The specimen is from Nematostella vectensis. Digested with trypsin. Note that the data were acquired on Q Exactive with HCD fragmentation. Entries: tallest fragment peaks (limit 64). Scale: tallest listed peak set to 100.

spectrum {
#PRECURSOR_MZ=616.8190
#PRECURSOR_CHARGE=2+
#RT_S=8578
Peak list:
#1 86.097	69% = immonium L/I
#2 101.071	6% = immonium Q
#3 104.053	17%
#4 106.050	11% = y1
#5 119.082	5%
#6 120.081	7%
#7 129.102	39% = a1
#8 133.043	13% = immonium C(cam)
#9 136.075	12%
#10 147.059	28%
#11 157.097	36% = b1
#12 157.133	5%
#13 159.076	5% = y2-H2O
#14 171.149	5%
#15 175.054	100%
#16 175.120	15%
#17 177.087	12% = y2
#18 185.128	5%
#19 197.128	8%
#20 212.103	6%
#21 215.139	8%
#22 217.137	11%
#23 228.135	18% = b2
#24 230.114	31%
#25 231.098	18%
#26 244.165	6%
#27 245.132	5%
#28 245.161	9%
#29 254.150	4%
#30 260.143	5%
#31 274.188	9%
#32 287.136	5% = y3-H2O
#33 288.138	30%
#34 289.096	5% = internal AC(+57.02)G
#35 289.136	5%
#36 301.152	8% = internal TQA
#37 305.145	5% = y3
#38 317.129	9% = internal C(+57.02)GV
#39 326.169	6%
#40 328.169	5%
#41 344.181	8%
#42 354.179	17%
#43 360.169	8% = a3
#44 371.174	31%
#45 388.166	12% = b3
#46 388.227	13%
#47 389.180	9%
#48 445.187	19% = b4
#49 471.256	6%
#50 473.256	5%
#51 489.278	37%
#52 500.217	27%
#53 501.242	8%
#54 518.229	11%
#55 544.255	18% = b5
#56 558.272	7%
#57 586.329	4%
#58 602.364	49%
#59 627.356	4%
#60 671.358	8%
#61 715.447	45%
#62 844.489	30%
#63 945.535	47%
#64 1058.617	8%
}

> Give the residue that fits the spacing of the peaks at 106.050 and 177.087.
The gap is 71.037, which matches alanine (A), residue mass 71.037.

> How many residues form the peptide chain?
Length: 12 residues.

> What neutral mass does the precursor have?
Evaluating 2 × (m/z − 1.00728) gives 1231.623 Da.

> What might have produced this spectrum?
(+43.01)-LAC(+57.02)GVIGITQAS - highly likely, 90%

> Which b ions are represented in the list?
b1, b2, b3, b4 and b5.

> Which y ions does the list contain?
y1, y2 and y3.

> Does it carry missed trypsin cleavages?
No site was missed.